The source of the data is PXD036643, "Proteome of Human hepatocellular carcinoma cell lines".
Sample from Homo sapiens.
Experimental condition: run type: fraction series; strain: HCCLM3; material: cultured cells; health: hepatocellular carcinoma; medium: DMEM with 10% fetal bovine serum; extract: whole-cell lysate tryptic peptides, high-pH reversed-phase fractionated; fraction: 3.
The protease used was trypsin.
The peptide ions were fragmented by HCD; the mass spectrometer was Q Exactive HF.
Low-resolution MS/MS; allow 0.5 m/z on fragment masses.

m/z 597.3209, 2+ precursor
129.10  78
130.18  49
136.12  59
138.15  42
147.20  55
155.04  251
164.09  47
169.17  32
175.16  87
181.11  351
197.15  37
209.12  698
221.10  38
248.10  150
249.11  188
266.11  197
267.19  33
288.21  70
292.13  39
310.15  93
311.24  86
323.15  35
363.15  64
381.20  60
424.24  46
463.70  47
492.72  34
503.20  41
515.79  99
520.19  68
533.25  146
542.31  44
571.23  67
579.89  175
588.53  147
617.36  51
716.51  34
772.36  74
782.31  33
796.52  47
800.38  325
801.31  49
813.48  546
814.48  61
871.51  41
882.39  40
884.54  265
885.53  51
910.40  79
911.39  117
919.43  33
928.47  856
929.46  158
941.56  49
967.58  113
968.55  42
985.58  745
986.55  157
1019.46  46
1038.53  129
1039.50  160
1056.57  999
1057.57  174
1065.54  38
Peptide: HATAPVNIAGSR - almost certain, 99%
Modifications: none; Monoisotopic mass: 1192.6313 Da; Backbone bonds with an ion: 8 of 11; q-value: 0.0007; Protein: Serine/arginine repetitive matrix protein 2 (SRRM2, Q9UQ35); Position in protein: 2345-2356; Protein's organism: Homo sapiens; Neutral mass: 1192.627 Da; Specificity: one end was not made by the enzyme
What each peak is: {"y1": 175.16, "y5": 503.20, "y6": 617.36, "y7": 716.51, "y8": 813.48, "y9": 884.54, "y10": 985.58, "y11": 1056.57, "b2": 209.12, "b3": 310.15, "b4": 381.20, "b11": 1019.46, "y8-NH3": 796.52, "y10-H2O": 967.58, "y11-H2O": 1038.53, "y11-NH3": 1039.50, "b3-H2O": 292.13, "b4-H2O": 363.15, "a2": 181.11, "precursor-H2O^2": 588.53, "y8+i": 814.48, "y9+i": 885.53, "y10+i": 986.55, "y11+i": 1057.57}